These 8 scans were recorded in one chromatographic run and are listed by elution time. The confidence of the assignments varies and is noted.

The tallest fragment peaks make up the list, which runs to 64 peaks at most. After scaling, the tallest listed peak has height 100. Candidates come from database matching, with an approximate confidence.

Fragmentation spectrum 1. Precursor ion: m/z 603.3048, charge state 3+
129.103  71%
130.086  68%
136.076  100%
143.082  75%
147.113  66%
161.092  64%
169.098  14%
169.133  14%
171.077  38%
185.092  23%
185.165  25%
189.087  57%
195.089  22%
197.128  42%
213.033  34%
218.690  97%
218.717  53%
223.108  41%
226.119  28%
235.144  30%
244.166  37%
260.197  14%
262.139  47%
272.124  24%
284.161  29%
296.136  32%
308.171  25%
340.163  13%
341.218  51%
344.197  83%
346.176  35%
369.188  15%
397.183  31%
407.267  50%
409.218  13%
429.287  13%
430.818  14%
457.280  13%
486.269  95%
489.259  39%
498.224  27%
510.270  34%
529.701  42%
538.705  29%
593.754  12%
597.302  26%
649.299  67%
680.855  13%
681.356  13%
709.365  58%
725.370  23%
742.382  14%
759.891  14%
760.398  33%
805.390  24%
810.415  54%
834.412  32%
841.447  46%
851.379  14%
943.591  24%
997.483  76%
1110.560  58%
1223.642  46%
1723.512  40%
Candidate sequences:
  STTTGHLIYK(+57.02)C(+57.02)GGIDK, 75%
Fragment annotation:
147.113,y1
262.139,y2
649.299,y6
834.412,y7
997.483,y8
1110.560,y9
1223.642,y10
680.855,y11++
709.365,y12++
759.891,y13++
810.415,y14++
189.087,b2
129.103,y1-H2O
130.086,y1-NH3
171.077,b2-H2O
272.124,b3-H2O
161.092,a2
597.302,prec-H2O+++
296.136,int(TGH)
308.171,int(GHL)
397.183,int(TTGH)
409.218,int(TGHL)
136.076,imm. Y
681.356,y11++ isotope

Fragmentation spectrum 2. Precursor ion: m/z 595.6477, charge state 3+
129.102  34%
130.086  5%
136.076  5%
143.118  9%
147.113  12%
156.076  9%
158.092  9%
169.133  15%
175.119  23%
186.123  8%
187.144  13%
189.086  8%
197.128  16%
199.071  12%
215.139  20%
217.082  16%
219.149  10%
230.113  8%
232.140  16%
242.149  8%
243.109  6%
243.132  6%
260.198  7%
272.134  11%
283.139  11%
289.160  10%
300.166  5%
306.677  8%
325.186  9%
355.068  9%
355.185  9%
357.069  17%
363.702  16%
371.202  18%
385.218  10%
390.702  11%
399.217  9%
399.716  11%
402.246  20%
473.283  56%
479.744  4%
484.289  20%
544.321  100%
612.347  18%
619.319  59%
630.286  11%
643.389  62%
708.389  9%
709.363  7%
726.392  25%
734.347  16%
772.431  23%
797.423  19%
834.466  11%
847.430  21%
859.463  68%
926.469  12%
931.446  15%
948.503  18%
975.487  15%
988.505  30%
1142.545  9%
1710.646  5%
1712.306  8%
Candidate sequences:
  NK(+57.02)ALQNAESEVAALNR, 55%
  (+57.02)-NKALQNAESEVAALNR, 20%
Fragment annotation for the leading candidate:
175.119,y1
289.160,y2
402.246,y3
473.283,y4
544.321,y5
643.389,y6
772.431,y7
859.463,y8
988.505,y9
300.166,b2
371.202,b3
484.289,b4
612.347,b5
306.677,b5++
726.392,b6
363.702,b6++
797.423,b7
399.217,b7++
926.469,b8
1142.545,b10
158.092,y1-NH3
272.134,y2-NH3
385.218,y3-NH3
283.139,b2-NH3
709.363,b6-NH3
355.185,b6-NH3++
390.702,b7-NH3++
189.086,int(ES-CO)
199.071,int(ES-H2O)
217.082,int(ES)
242.149,int(LQ)
243.109,int(QN)

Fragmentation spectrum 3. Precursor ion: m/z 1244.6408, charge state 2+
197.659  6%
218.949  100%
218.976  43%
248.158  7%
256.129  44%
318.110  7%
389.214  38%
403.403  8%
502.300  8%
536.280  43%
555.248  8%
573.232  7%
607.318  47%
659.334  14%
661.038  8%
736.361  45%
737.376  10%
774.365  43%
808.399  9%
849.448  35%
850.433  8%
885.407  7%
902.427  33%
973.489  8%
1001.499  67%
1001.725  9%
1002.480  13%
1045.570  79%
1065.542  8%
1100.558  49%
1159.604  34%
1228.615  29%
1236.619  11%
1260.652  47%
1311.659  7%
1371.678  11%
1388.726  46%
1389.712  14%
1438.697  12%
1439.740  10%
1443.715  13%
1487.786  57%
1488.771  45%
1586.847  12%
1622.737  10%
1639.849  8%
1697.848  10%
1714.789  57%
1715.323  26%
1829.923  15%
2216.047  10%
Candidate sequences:
  SK(+57.02)GSLEDQVVQTNPVLEAFGNAK, 65%
  SKGSLE(+57.02)DQVVQTNPVLEAFGNAK, 5%
Fragment annotation for the leading candidate:
389.214,y4
536.280,y5
607.318,y6
736.361,y7
849.448,y8
1045.570,y10
1159.604,y11
1260.652,y12
1388.726,y13
1487.786,y14
1586.847,y15
1829.923,y17
659.334,b6
774.365,b7
902.427,b8
1001.499,b9
1100.558,b10
1228.615,b11
1443.715,b13
1639.849,b15
1371.678,y13-NH3
256.129,b2-NH3
885.407,b8-NH3
1311.659,b12-H2O
973.489,a9

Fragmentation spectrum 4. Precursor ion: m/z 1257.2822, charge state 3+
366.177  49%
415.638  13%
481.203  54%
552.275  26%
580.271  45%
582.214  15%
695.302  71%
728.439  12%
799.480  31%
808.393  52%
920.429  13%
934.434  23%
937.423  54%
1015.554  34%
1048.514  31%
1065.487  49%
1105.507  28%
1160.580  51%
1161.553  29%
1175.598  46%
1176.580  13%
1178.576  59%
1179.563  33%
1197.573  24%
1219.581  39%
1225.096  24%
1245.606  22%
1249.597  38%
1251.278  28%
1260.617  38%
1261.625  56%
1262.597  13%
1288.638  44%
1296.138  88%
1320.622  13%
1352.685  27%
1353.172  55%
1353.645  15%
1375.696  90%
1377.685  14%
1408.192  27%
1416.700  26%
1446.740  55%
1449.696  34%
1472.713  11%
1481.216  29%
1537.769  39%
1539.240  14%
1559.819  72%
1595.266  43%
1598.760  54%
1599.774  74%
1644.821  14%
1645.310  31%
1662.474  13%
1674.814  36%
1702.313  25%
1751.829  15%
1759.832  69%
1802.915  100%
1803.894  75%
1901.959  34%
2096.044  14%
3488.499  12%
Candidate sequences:
  LHDDVDLEQIAAESHGHVGADLASLC(+57.02)SEAALQQIR picked at isotope +1, 99%
Theoretical neutral mass: 3767.8173 Da
Explained intensity: 75%
Order not shown by the fragments: L1-H2, S14-H15, G16-H17, G19-D21, S24-L25, S27-E28, A30-R35
Fragment annotation:
728.439,y6
799.480,y7
1015.554,y9
1175.598,y10
1375.696,y12
1446.740,y13
1559.819,y14
1802.915,y17
1901.959,y18
2096.044,y20
1048.514,y20++
1160.580,y22++
1225.096,y23++
1260.617,y24++
1296.138,y25++
1352.685,y26++
1416.700,y27++
1481.216,y28++
1537.769,y29++
1595.266,y30++
1644.821,y31++
1702.313,y32++
1759.832,y33++
366.177,b3
481.203,b4
580.271,b5
695.302,b6
808.393,b7
937.423,b8
1065.487,b9
1178.576,b10
1249.597,b11
1320.622,b12
1449.696,b13
934.434,b17++
1105.507,b21++
1197.573,b23++
1408.192,y27-NH3++
1472.713,y28-NH3++
1161.553,b10-NH3
1288.638,b25-H2O++
552.275,a5
1251.278,prec-NH3+++
1645.310,y31++ isotope

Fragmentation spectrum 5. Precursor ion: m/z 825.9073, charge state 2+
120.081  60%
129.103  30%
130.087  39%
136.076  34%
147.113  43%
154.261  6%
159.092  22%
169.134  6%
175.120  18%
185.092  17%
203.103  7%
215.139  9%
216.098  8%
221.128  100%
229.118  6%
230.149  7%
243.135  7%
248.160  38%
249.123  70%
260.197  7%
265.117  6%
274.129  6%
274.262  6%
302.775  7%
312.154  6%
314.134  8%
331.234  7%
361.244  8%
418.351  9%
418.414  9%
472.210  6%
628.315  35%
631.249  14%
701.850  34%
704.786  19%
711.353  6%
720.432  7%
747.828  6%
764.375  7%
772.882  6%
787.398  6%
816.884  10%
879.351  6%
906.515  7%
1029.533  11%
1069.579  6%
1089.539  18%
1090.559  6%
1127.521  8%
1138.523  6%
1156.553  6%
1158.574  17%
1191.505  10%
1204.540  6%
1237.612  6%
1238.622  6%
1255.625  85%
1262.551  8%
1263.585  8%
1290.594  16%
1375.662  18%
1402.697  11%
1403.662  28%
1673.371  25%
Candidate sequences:
  TFFPEEISSMVLTK and a sodium ion in place of a proton (+21.982 Da), position not fixed by the fragments, 90%
Fragment annotation:
147.113,y1
248.160,y2
361.244,y3
1029.533,y9
1158.574,y10
1255.625,y11
628.315,y11++
1402.697,y12
701.850,y12++
249.123,b2
1191.505,b10
1290.594,b11
1403.662,b12
129.103,y1-H2O
130.087,y1-NH3
230.149,y2-H2O
1237.612,y11-H2O
221.128,a2
1375.662,a12
215.139,int(LT)
265.117,int(E(+21.98)I)
120.081,imm. F
1238.622,y11-H2O isotope

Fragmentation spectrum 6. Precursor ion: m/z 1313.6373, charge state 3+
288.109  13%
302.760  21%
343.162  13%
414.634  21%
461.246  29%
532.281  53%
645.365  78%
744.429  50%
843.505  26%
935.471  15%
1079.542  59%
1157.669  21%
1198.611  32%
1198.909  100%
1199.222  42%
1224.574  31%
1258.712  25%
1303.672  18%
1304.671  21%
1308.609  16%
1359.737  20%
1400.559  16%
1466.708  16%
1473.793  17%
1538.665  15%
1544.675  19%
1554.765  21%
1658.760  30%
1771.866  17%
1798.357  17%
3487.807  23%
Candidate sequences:
  TFGGHSEQENTLN(+0.98)QLLVEM(+15.99)DGFNTTTNVVVLAATNR picked at isotope +1, 35%
  TFGGHSEQEN(+0.98)TLNQLLVEM(+15.99)DGFNTTTNVVVLAATNR picked at isotope +1, 35%
  TFGGHSEQENTLNQ(+0.98)LLVEM(+15.99)DGFNTTTNVVVLAATNR picked at isotope +1, 10%
  TFGGHSEQ(+0.98)ENTLNQLLVEM(+15.99)DGFNTTTNVVVLAATNR picked at isotope +1, 10%
Fragment annotation for the leading candidate:
461.246,y4
532.281,y5
645.365,y6
744.429,y7
843.505,y8
1157.669,y11
1258.712,y12
1359.737,y13
1473.793,y14
1544.675,b14

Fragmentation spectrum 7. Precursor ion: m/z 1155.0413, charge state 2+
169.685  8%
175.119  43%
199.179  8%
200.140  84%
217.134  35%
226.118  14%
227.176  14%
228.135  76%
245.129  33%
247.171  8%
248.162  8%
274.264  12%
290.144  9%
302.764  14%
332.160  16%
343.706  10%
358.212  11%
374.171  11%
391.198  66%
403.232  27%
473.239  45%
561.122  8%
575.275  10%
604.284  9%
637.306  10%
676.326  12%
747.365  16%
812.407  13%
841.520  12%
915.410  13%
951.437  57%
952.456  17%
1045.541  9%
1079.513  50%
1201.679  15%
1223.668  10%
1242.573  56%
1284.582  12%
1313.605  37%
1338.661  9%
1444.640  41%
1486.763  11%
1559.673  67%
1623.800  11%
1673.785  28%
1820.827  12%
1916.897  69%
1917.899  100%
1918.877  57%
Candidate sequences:
  NLYPFIDMAYQGFATGDIDR picked at isotope +2, 99%
Theoretical neutral mass: 2306.0678 Da
Explained intensity: 73%
Order not shown by the fragments: N1-L2, P4-I6, G12-F13, G16-D17
Fragment annotation:
175.119,y1
290.144,y2
403.232,y3
575.275,y5
676.326,y6
747.365,y7
951.437,y9
1079.513,y10
1242.573,y11
1313.605,y12
1444.640,y13
1559.673,y14
1916.897,y17
228.135,b2
391.198,b3
374.171,b3-NH3
200.140,a2
217.134,int(PF-CO)
245.129,int(PF)
358.212,int(PFI)
473.239,int(PFID)
604.284,int(PFIDM)
1917.899,y17 isotope

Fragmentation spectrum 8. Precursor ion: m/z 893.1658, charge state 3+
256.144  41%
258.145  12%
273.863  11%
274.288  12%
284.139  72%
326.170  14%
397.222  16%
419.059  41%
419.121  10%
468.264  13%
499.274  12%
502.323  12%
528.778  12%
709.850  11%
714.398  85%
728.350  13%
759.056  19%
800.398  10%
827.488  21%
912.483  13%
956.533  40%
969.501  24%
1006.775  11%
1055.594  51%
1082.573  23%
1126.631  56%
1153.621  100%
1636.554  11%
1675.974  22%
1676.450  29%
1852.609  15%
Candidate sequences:
  FGIAHAMALGLAPWLAVEIPDLIEK picked at isotope +2, 90%
Theoretical neutral mass: 2674.4557 Da
Explained intensity: 73%
Order not shown by the fragments: F1-M7, A8-L9, P13-L15, P20-D21, L22-K25
Fragment annotation:
502.323,y4
714.398,y6
827.488,y7
956.533,y8
1055.594,y9
1126.631,y10
728.350,b7
912.483,b9
969.501,b10
1082.573,b11
1153.621,b12
258.145,y2-H2O
256.144,int(PW-CO)
284.139,int(PW)
326.170,int(IPD)
397.222,int(PWL)
468.264,int(LAPW)

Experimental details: The sample comes from Drosophila melanogaster. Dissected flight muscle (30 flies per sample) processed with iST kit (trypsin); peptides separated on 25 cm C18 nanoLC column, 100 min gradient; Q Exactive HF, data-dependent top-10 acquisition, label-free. Sample details: material: flight muscle. Digestion protease: trypsin. Instrument and fragmentation method: Q Exactive HF, HCD.